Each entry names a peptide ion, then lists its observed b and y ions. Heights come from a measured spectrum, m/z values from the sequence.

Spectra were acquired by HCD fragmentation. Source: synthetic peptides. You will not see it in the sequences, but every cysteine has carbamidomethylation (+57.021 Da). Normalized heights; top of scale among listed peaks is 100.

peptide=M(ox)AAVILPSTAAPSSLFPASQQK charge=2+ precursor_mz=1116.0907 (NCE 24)
219.080 7 b_2
290.117 10 b_3
389.185 20 b_4
502.269 34 b_5
615.353 43 b_6
658.352 21 y_6
712.406 2 b_7
805.420 6 y_7
808.918 7 y_16^2+
865.460 9 y_17^2+
900.486 4 b_9
971.523 8 b_10
1042.560 9 b_11
1189.621 29 y_11
1260.658 11 y_12
1331.695 7 y_13
1432.743 4 y_14
1519.775 2 y_15
1573.829 5 b_16
1616.828 100 y_16
1729.912 20 y_17
1741.919 2 b_18
1842.996 9 y_18

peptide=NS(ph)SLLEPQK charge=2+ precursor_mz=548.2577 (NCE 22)
147.113 12 y_1
275.171 2 y_2
282.049 22 b_2
369.081 7 b_3
372.224 100 y_3
482.165 21 b_4
501.267 60 y_4
595.249 11 b_5
614.351 67 y_5
724.291 19 b_6
727.435 29 y_6
814.467 30 y_7
949.403 4 b_8
981.465 5 y_8

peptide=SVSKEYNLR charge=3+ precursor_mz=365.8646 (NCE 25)
175.119 6 y_1
187.108 17 b_2
288.203 6 y_2
402.246 10 y_3
411.727 17 y_6^2+
455.243 100 y_7^2+
504.777 10 y_8^2+
565.309 31 y_4
694.352 85 y_5
822.447 3 y_6

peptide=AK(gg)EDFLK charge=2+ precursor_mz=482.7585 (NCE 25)
147.113 41 y_1
260.197 12 y_2
314.182 23 b_2
407.265 21 y_3
443.225 7 b_3
447.240 46 y_6^2+
522.292 16 y_4
558.252 12 b_4
651.335 100 y_5
705.320 13 b_5
818.404 23 b_6
893.473 6 y_6

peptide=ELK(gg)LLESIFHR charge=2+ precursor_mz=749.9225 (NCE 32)
175.119 20 y_1
312.178 16 y_2
356.224 12 b_5^2+
459.246 25 y_3
485.272 38 b_3
572.330 9 y_4
598.356 14 b_4
628.859 32 y_9^2+
659.362 38 y_5
685.401 6 y_10^2+
711.440 5 b_5
788.405 63 y_6
840.483 2 b_6
901.489 100 y_7
927.515 2 b_7
1014.573 98 y_8
1256.711 12 y_9
1324.726 2 b_10

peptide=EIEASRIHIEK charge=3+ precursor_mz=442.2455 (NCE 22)
147.113 4 y_1
243.134 5 b_2
276.155 3 y_2
389.239 4 y_3
398.245 3 y_6^2+
441.761 21 y_7^2+
468.749 3 b_8^2+
477.280 53 y_8^2+
526.298 2 y_4
541.801 100 y_9^2+
589.812 9 b_10^2+
598.343 5 y_10^2+

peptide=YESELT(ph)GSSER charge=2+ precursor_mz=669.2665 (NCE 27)
175.119 7 y_1
293.113 79 b_2
304.162 3 y_2
380.145 13 b_3
391.194 10 y_3
415.176 5 y_7^2+
478.226 7 y_4
509.188 11 b_4
523.214 16 y_9^2+
535.247 43 y_5
622.272 3 b_5
716.261 19 y_6
829.345 17 y_7
958.388 8 y_8
1045.420 100 y_9
1174.462 6 y_10

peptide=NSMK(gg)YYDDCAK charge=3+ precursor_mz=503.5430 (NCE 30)
147.113 9 y_1
202.082 16 b_2
218.150 7 y_2
247.107 2 y_4^2+
288.134 1 b_4^2+
304.621 2 y_5^2+
333.123 6 b_3
378.181 17 y_3
386.153 5 y_6^2+
467.684 1 y_7^2+
493.208 35 y_4
575.261 4 b_4
588.753 17 y_8^2+
608.234 100 y_5
654.273 9 y_9^2+
697.789 5 y_10^2+
738.324 7 b_5
771.298 66 y_6
934.361 39 y_7
1176.499 3 y_8

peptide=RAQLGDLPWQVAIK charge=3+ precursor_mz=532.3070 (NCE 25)
147.113 4 y_1
260.197 2 y_2
263.658 2 b_5^2+
321.172 5 b_6^2+
331.234 3 y_3
356.204 7 b_3
377.714 3 b_7^2+
421.250 100 y_7^2+
426.240 3 b_8^2+
430.302 4 y_4
469.288 5 b_4
477.792 5 y_8^2+
526.310 5 b_5
558.361 8 y_5
583.309 3 b_10^2+
632.844 4 b_11^2+
641.337 93 b_6
668.362 3 b_12^2+
744.440 20 y_6
754.421 59 b_7
841.493 70 y_7
1069.604 1 y_9

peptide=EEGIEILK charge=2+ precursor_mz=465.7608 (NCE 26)
147.113 25 y_1
259.092 7 b_2
260.197 32 y_2
308.207 2 y_5^2+
336.718 3 y_6^2+
373.281 22 y_3
502.324 100 y_4
615.408 8 y_5
672.429 89 y_6
801.472 5 y_7

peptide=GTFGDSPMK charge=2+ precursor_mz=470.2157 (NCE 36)
147.113 40 y_1
159.076 24 b_2
278.153 19 y_2
363.166 2 b_4
375.206 77 y_3
462.238 62 y_4
577.265 18 y_5
634.286 100 y_6
781.355 43 y_7